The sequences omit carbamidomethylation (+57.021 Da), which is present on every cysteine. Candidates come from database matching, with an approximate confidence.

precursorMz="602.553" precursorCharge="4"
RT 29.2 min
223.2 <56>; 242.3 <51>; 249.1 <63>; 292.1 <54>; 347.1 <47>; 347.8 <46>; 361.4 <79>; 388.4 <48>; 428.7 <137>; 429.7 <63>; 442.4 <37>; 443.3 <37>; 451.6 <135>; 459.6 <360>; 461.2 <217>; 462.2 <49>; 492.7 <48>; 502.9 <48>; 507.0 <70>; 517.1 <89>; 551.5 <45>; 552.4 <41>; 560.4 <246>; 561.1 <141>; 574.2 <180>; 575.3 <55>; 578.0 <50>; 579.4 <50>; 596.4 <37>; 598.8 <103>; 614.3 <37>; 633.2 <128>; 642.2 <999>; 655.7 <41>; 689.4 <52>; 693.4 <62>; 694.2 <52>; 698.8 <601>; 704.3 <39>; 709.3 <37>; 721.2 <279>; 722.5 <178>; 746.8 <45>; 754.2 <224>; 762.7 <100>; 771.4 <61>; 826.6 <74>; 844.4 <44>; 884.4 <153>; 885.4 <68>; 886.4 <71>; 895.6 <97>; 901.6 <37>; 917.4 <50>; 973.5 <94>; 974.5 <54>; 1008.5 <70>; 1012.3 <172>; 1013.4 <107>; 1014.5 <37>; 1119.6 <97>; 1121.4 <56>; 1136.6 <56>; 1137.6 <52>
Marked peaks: {"y_3": 388.4, "y_7^2": 459.6, "b_3": 461.2, "b_3 isotope": 462.2, "y_4 or y_8^2": 517.1, "y_9^2": 560.4, "b_4": 574.2, "b_4 isotope": 575.3, "y_5-H2O": 596.4, "y_5": 614.3, "y_10^2": 642.2, "y_11^2": 698.8, "b_5": 721.2, "y_12^2": 762.7, "b_6": 884.4, "b_6 isotope": 885.4, "b_7": 1012.3, "b_7 isotope": 1013.4, "y_9": 1119.6}
Candidate: CYHIFYQIYSDFRPELKK
Est. probability: 99%
Modified residues: only the fixed ones
Molecular formula: C114H163N27O29S
Organism: Caenorhabditis elegans
Neutral mass: 2406.183 Da
Stretches of unproven order: C1-H3, S10-D11, F12-R13, P14-E15, L16-K18

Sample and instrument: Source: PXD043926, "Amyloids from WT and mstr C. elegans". Organism: Caenorhabditis elegans. Young adult worms homogenized in NP-40 lysis buffer, Benzonase-treated; insoluble pellet washed, amyloids recovered in water washes and salted out with 200 mM NaCl; trypsin and chymotrypsin digestion; Orbitrap Fusion Lumos LC-MS/MS. Recorded for this sample: strain: N2; genotype: wild type; material: whole worms; time: young adult; extract: amyloid enrichment (water-recovered, NaCl-precipitated insoluble fraction). Proteins were digested with trypsin. Tandem mass spectra were obtained on Orbitrap Fusion Lumos by means of HCD fragmentation. Fragment masses are of low resolution, good to about 0.5 m/z.